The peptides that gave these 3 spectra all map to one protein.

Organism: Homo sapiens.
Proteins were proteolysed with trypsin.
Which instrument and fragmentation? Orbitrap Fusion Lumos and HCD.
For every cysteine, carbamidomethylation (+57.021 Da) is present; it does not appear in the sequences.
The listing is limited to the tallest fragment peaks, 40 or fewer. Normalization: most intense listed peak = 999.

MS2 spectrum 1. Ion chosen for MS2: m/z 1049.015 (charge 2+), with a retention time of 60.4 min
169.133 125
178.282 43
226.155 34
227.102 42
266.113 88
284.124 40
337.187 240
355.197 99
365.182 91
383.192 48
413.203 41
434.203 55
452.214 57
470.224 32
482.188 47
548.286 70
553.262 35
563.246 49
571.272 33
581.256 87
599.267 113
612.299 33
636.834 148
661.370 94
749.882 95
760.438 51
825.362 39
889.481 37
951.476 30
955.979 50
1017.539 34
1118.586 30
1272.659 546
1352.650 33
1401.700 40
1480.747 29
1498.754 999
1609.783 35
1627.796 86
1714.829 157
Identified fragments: 227.102 internal EP | 266.113 b3-H2O | 284.124 b3 | 355.197 a4 | 365.182 b4-H2O | 383.192 b4 | 413.203 internal PVSE | 452.214 b5-H2O | 470.224 b5 | 548.286 y4 | 571.272 a6 | 581.256 b6-H2O | 599.267 b6 | 612.299 internal PGTQEV | 636.834 y11(2+) | 661.370 y5 | 749.882 y13(2+) | 760.438 y6 | 825.362 b8 | 889.481 y7 | 955.979 y17(2+) | 1017.539 y8 | 1118.586 y9 | 1272.659 y11 | 1401.700 y12 | 1480.747 y13-H2O | 1498.754 y13 | 1609.783 y14-H2O | 1627.796 y14 | 1714.829 y15
First choice: EGPVSEPEPGTQEVLCQLK
How sure: confident

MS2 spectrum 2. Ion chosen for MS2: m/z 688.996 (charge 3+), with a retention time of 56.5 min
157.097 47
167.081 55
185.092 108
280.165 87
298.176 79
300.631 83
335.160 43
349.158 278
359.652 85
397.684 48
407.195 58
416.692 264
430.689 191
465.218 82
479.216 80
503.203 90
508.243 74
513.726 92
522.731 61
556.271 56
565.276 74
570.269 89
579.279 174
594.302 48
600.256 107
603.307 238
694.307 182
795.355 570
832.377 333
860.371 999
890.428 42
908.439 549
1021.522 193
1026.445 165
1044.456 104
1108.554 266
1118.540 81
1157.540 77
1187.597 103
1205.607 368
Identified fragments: 157.097 internal PS-CO | 167.081 internal PS-H2O | 185.092 internal PS | 280.165 internal PSI-H2O | 298.176 internal PSI | 300.631 b5(2+) | 349.158 b6(2+) | 407.195 y3 | 430.689 b7(2+) | 479.216 b8(2+) | 503.203 b4 | 508.243 y4 | 513.726 b9-H2O(2+) | 522.731 b9(2+) | 570.269 b10-H2O(2+) | 579.279 y5 | 594.302 y11-H2O(2+) | 600.256 b5 | 603.307 y11(2+) | 694.307 y6 | 795.355 y7 | 832.377 a7 | 860.371 b7 | 890.428 y8-H2O | 908.439 y8 | 1021.522 y9 | 1026.445 b9-H2O | 1044.456 b9 | 1108.554 y10 | 1157.540 b10 | 1187.597 y11-H2O | 1205.607 y11
First choice: GCREPPYPSILTDATMEK
How sure: confident

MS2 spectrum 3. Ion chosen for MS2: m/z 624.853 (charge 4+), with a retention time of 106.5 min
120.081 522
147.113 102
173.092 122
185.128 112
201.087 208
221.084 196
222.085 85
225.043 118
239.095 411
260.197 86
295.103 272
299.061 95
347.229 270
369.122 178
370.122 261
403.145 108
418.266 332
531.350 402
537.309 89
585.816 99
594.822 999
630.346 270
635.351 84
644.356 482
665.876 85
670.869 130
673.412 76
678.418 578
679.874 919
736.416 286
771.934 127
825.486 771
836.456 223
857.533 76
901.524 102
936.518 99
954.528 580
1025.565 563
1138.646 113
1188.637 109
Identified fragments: 120.081 Imm-F | 147.113 y1 | 173.092 internal TA | 185.128 internal AL | 201.087 internal AE | 260.197 y2 | 347.229 y3 | 403.145 internal DTAD | 418.266 y4 | 531.350 y5 | 537.309 b9(2+) | 585.816 b10-H2O(2+) | 594.822 b10(2+) | 635.351 b11-H2O(2+) | 644.356 b11(2+) | 670.869 b12-H2O(2+) | 673.412 b5 | 678.418 y6 | 679.874 b12(2+) | 736.416 b13(2+) | 771.934 b14(2+) | 825.486 y7 | 836.456 b15(2+) | 901.524 b7 | 936.518 y8-H2O | 954.528 y8 | 1025.565 y9 | 1138.646 y10 | 1188.637 b10
First choice: RKQFLLDTADVALAEFFLASLK
How sure: confident

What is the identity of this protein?
Pleckstrin homology domain-containing family M member 2 (PLEKHM2, Q8IWE5).

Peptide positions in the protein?
EGPVSEPEPGTQEVLCQLK (536-554), RKQFLLDTADVALAEFFLASLK (678-699), GCREPPYPSILTDATMEK (705-722).

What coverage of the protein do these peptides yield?
59 of 1019 residues (6%).